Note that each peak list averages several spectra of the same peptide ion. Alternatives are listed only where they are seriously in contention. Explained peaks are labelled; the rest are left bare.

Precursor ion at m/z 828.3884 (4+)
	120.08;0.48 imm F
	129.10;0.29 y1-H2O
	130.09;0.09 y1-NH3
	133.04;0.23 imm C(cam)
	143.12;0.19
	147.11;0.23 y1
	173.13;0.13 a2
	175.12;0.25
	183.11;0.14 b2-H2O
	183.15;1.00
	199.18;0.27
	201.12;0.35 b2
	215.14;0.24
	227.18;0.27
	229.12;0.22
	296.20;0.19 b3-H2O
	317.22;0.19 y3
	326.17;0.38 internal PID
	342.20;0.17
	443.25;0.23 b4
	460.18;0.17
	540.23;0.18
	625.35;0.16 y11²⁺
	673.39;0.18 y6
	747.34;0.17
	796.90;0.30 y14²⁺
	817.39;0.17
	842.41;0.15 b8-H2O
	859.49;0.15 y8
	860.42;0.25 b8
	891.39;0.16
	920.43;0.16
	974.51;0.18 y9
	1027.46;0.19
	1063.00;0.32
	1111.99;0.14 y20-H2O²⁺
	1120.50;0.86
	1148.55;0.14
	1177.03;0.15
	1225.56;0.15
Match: VTLELSGC[+57.0215]PIDADGFC[+39.9949]PMDKFDSVLNEAVK
Probability: 90%
Modified residues: carbamidomethylation on C8 and cyclised carbamidomethylation on C16; Theoretical neutral mass: 3309.5244 Da; Backbone bonds with an ion: 10 of 29; Protein's organism: Escherichia coli; Residues whose order the peaks leave open: V1-T2, L3-E4, L5-C8, P9-C16, P17-D19, K20-F21, S23-V24, L25-E27, A28-V29

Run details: This sample is of Escherichia coli origin. Peptides were fragmented with HCD.